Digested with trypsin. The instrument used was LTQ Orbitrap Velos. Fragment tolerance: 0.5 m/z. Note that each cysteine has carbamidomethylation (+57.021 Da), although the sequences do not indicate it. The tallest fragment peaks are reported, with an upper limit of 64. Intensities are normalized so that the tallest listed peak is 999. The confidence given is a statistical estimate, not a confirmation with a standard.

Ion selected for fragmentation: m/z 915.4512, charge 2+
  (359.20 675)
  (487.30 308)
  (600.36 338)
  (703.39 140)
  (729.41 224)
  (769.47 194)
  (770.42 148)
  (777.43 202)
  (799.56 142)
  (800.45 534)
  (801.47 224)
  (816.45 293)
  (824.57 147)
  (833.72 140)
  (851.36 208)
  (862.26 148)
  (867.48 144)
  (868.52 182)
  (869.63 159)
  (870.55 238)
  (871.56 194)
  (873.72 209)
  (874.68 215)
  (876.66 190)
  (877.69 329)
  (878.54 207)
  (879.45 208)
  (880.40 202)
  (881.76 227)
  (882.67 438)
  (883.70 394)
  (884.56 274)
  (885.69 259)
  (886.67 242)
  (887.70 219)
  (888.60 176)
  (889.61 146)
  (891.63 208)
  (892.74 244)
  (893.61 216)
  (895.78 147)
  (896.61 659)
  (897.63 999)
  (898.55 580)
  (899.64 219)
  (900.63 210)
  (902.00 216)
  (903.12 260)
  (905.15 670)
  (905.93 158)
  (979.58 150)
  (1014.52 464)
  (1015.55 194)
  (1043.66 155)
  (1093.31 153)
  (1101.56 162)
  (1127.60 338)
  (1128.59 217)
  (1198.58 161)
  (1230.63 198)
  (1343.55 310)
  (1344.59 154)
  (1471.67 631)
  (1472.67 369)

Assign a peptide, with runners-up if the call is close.
GADLM[Oxidation]QALVDAELQPSR
Posterior probability: 0.99

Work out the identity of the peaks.
- 359.20: y3
- 487.30: y4
- 600.36: y5
- 703.39: b7
- 729.41: y6
- 800.45: y7
- 801.47: y7 isotope
- 816.45: b8
- 851.36: y15++
- 1014.52: y9
- 1015.55: y9 isotope
- 1101.56: b11
- 1127.60: y10
- 1128.59: y10 isotope
- 1198.58: y11
- 1230.63: b12
- 1343.55: b13
- 1344.59: b13 isotope
- 1471.67: b14
- 1472.67: b14 isotope

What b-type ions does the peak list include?
b7, b8, b11, b12, b13 and b14.

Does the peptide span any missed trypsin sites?
The peptide contains none.